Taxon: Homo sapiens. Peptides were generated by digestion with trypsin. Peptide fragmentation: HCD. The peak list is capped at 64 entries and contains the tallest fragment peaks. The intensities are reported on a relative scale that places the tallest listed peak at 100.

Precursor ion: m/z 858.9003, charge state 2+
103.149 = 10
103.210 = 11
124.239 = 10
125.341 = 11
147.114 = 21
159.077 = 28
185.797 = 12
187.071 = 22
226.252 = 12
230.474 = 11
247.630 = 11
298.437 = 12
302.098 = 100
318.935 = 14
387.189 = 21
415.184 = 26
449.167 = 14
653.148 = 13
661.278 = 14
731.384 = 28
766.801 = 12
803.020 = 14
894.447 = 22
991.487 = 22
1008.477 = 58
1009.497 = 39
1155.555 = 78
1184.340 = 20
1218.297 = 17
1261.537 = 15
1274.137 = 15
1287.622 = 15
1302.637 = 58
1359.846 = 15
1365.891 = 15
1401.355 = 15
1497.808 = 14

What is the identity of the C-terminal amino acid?
That is lysine (K).

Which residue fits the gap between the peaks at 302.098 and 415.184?
A gap of 113.086 fits leucine or isoleucine (L/I), residue mass 113.084.

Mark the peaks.
147.114 [y1] | 731.384 [y6] | 894.447 [y7] | 1008.477 [y8] | 1155.555 [y9] | 1302.637 [y10] | 187.071 [b2] | 302.098 [b3] | 415.184 [b4] | 387.189 [y3-NH3] | 159.077 [a2]

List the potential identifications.
GEDLFFNYGNRQEK (high)

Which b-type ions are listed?
b2, b3 and b4.

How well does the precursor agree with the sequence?
The expected m/z is 858.9025, making the error -2.5 ppm.

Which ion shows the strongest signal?
The m/z 302.098 peak is b3, meaning the first 3 residues (GED), charge 1+.

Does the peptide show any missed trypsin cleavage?
1, on the C-terminal side of R11.